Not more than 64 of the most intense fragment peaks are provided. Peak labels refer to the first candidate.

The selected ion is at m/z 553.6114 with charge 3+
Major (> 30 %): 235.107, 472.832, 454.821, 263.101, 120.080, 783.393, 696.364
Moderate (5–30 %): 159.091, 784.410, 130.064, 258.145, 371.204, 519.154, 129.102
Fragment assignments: 371.204 y3 +HSK | 696.364 y6 +PLD | 783.393 y7 +S | 263.101 b2 +DF | 129.102 y1-18 | 235.107 a2 | 258.145 int. VTG | 120.080 imm F | 159.091 imm W
Potential peptides: {"DFVTGVAWSPLDHSK": "90%"}
Mods: none; Chemical formula: C76H111N19O23; Mass error: +1.4 ppm; Cleavages seen: 4 of 14; Observed mass: 1657.812 Da

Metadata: This sample is of Xenopus laevis origin. Digestion of the proteins employed trypsin. The mass spectrometer was Q Exactive Plus.